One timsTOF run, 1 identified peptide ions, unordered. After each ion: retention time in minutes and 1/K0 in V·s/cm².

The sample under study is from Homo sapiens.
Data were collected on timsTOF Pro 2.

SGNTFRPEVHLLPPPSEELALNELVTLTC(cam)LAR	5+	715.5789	53.5	1.188